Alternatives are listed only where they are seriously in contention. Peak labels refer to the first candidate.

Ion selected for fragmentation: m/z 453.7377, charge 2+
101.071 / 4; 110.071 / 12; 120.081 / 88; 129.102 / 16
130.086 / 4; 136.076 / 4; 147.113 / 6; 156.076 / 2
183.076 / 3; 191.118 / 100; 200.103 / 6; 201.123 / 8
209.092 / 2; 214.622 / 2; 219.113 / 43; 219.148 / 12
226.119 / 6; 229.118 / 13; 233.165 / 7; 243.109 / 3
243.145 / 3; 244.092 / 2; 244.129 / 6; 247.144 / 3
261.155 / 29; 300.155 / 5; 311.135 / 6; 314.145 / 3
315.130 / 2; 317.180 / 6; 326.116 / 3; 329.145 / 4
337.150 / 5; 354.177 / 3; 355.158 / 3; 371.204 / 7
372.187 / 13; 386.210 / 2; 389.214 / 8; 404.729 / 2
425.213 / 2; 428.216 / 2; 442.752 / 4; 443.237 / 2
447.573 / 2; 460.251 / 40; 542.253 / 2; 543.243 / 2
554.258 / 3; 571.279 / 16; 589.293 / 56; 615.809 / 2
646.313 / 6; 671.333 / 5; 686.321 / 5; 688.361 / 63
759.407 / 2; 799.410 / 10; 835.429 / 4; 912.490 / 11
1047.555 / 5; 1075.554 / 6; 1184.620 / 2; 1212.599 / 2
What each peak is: 101.07 -> immonium Q | 120.08 -> immonium F | 129.10 -> y(1)-H2O | 130.09 -> y(1)-NH3 | 147.11 -> y(1) | 191.12 -> a(2) | 200.10 -> internal-AQ | 201.12 -> internal-VE-CO | 219.11 -> b(2) | 219.15 -> internal-FV-CO | 229.12 -> internal-VE | 243.11 -> internal-QN | 243.15 -> y(2)-H2O | 244.13 -> y(2)-NH3 | 247.14 -> internal-FV | 261.16 -> y(2) | 300.16 -> internal-VEA | 311.14 -> internal-EAQ-H2O | 314.15 -> internal-AQN | 329.15 -> internal-EAQ | 371.20 -> y(3)-H2O | 372.19 -> y(3)-NH3 | 389.21 -> y(3) | 428.22 -> internal-VEAQ | 460.25 -> y(4) | 571.28 -> y(5)-H2O | 589.29 -> y(5) | 646.31 -> b(6) | 671.33 -> y(6)-NH3 | 688.36 -> y(6) | 835.43 -> y(7)
Matches:
1. AFVEAQNK [99%]
PTMs: none
Intensity explained: 82%
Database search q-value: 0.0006
Precursor neutral mass: 905.461 Da

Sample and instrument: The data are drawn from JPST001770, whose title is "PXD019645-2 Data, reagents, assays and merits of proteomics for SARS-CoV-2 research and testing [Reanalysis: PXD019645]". Peptides were produced with trypsin as the protease. Acquired on Orbitrap Fusion Lumos.